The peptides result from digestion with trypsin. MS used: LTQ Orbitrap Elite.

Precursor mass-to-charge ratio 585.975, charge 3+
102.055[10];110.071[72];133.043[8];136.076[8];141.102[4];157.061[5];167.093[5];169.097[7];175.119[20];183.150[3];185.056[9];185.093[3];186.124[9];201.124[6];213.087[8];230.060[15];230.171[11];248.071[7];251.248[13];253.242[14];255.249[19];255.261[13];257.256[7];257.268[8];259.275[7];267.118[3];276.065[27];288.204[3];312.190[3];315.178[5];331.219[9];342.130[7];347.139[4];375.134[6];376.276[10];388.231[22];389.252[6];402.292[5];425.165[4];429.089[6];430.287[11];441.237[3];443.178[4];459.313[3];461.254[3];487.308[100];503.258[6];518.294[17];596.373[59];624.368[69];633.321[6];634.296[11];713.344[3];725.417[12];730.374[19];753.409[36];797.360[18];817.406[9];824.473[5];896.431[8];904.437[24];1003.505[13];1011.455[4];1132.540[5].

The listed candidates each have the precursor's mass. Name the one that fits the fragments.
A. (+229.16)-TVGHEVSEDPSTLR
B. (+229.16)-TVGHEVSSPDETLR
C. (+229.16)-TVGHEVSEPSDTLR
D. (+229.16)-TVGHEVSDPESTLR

(+229.16)-TVGHEVSSPDETLR, labeled B. Count the b and y ions that match: 13 for A, 15 for B, 13 for C and 13 for D.

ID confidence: very high
Assignments: y1 = 175.119 | y2 = 288.204 | y3 = 389.252 | y4 = 518.294 | y5 = 633.321 | y6 = 730.374 | y7 = 817.406 | y8 = 904.437 | y9 = 1003.505 | y10 = 1132.540 | b1 = 331.219 | b2 = 430.287 | b3 = 487.308 | b4 = 624.368 | b5 = 753.409 | y3-H2O++ = 186.124 | b7-H2O++ = 461.254 | a2 = 402.292 | a3 = 459.313 | a4 = 596.373 | a5 = 725.417 | int(SP) = 185.093 | int(PD) = 213.087 | int(PDE) = 342.130 | int(PDET) = 443.178 | E immonium = 102.055 | H immonium = 110.071 | intact tag = 230.171